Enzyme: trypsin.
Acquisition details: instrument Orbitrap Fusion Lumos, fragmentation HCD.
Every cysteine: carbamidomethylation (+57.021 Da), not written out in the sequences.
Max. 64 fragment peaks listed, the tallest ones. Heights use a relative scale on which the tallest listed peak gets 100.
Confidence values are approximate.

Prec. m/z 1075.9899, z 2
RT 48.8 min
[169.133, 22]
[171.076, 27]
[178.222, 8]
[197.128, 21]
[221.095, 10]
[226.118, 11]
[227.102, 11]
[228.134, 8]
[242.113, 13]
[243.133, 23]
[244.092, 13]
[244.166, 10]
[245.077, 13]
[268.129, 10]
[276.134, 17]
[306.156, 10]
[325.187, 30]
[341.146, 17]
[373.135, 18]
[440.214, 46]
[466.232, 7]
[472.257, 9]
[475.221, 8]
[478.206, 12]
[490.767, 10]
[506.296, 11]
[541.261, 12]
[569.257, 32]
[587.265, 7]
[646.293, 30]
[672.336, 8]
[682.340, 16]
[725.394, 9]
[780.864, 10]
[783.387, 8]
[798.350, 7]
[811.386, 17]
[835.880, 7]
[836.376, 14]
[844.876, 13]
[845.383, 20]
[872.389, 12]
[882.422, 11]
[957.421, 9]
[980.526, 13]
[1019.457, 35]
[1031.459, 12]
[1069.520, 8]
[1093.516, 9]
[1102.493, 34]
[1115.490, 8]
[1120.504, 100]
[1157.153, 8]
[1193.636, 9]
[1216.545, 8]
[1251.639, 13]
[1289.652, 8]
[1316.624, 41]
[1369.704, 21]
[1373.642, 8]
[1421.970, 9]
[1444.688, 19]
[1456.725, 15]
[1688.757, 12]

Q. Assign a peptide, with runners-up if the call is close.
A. APHPDQPEFTPVQDELEAM
Est. probability: 99%

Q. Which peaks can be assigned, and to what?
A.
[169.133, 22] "?"
[171.076, 27] "?"
[178.222, 8] "?"
[197.128, 21] "?"
[221.095, 10] "y2"
[226.118, 11] "?"
[227.102, 11] "?"
[228.134, 8] "?"
[242.113, 13] "?"
[243.133, 23] "?"
[244.092, 13] "?"
[244.166, 10] "?"
[245.077, 13] "?"
[268.129, 10] "?"
[276.134, 17] "?"
[306.156, 10] "b3"
[325.187, 30] "int PVQ"
[341.146, 17] "int PDQ"
[373.135, 18] "int QDE"
[440.214, 46] "int PVQD"
[466.232, 7] "?"
[472.257, 9] "?"
[475.221, 8] "int PEFT"
[478.206, 12] "int HPDQ"
[490.767, 10] "?"
[506.296, 11] "?"
[541.261, 12] "?"
[569.257, 32] "int PVQDE"
[587.265, 7] "?"
[646.293, 30] "b6"
[672.336, 8] "?"
[682.340, 16] "int PVQDEL"
[725.394, 9] "?"
[780.864, 10] "?"
[783.387, 8] "?"
[798.350, 7] "?"
[811.386, 17] "?"
[835.880, 7] "b15-H2O^2"
[836.376, 14] "b15-NH3^2"
[844.876, 13] "b15^2"
[845.383, 20] "b15^2 isotope"
[872.389, 12] "b8"
[882.422, 11] "?"
[957.421, 9] "b17-NH3^2"
[980.526, 13] "?"
[1019.457, 35] "b9"
[1031.459, 12] "y9"
[1069.520, 8] "?"
[1093.516, 9] "?"
[1102.493, 34] "b10-H2O"
[1115.490, 8] "y10-NH3"
[1120.504, 100] "b10"
[1157.153, 8] "?"
[1193.636, 9] "?"
[1216.545, 8] "?"
[1251.639, 13] "?"
[1289.652, 8] "?"
[1316.624, 41] "b12"
[1369.704, 21] "?"
[1373.642, 8] "?"
[1421.970, 9] "?"
[1444.688, 19] "b13"
[1456.725, 15] "?"
[1688.757, 12] "b15"

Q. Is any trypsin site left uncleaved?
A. None were missed.